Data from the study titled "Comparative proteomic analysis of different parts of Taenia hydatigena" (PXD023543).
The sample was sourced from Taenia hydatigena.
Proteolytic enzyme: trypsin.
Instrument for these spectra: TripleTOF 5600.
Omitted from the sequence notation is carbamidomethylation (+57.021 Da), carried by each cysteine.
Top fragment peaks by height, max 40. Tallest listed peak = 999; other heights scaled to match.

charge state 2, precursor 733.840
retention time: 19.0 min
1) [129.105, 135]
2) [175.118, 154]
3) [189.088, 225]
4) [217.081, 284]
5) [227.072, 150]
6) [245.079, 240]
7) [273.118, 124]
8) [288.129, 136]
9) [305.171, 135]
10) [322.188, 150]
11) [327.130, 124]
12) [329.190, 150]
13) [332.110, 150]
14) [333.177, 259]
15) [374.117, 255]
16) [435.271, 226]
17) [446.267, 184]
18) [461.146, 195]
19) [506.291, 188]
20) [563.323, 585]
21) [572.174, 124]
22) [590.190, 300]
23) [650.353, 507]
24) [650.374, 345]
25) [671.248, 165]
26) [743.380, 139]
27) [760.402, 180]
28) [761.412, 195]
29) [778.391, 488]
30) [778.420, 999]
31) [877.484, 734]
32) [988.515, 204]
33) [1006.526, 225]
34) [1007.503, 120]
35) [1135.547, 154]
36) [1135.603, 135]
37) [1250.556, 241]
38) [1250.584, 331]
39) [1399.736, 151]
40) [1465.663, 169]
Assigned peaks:
y7: 778.420
y8: 877.484
y5: 563.323
y6: 650.353
y11: 1250.584
b5: 590.190
b2: 217.081
internal EDE: 374.117
y3: 435.271
a2: 189.088
y9: 1006.526
y9-H2O: 988.515
b4: 461.146
y7-H2O: 760.402
b6-H2O: 671.248
y1: 175.118
y10: 1135.547
y2: 322.188
b3: 332.110
internal QSG: 273.118
b5-H2O: 572.174
Candidate sequences:
  SEDEEVQSGALFR - high, 99%
Modifications: none
Intensity explained: 63%
Residues whose order the peaks leave open: S1-E2, G9-A10